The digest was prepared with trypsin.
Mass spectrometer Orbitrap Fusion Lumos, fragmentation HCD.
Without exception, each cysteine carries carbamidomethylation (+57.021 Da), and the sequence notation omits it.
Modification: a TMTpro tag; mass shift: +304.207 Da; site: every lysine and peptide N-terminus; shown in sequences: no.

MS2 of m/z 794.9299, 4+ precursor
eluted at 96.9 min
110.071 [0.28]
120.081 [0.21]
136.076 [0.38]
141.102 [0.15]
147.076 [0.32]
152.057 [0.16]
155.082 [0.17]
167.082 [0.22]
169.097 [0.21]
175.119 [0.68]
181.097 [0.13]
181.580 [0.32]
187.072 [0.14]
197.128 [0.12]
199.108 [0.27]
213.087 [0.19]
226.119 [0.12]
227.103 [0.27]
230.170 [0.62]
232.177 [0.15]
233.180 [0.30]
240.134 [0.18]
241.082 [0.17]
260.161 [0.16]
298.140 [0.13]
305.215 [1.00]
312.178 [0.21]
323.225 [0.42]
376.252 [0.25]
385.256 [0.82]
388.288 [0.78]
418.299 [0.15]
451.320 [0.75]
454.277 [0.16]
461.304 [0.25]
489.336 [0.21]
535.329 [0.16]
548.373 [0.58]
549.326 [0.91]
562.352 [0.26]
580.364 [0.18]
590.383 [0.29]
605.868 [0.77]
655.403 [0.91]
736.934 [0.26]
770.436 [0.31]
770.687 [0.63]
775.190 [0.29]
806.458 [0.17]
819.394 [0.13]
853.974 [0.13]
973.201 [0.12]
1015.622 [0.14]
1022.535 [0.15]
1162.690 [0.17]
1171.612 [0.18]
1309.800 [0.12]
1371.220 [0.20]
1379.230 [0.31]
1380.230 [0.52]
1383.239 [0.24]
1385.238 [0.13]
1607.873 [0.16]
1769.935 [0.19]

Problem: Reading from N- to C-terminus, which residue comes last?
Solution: It is arginine (R).

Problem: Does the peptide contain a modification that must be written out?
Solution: Yes, namely phosphorylation on S16.

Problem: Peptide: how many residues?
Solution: 19 residues long.

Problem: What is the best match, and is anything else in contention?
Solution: KSSGEIVYCGQVFEKS(ph)PLR
Posterior probability: 99%
Alternatives: -

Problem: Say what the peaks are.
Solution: 175.119 [y1] | 385.256 [y3] | 549.326 [b5++] | 605.868 [b6++] | 1309.800 [b7] | 655.403 [b7++] | 736.934 [b8++] | 454.277 [y4-H3PO4] | 1015.622 [y6-H3PO4] | 1162.690 [y7-H3PO4] | 1769.935 [y12-H3PO4] | 1171.612 [y18-H3PO4++] | 770.436 [p-H3PO4++++] | 120.081 [imm(F)] | 136.076 [imm(Y)] | 305.215 [cleaved tag] | 770.687 [p-H3PO4++++ isotope]

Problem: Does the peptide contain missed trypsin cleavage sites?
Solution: The count is 2, after K1 and K15.

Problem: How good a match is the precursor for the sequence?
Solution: m/z calculated: 794.9303. Resulting error: -0.6 ppm.

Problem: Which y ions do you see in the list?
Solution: y1 and y3.

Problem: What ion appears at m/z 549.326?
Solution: The peak at m/z 549.326 belongs to b5++, i.e. the first 5 residues (KSSGE), charge 2+.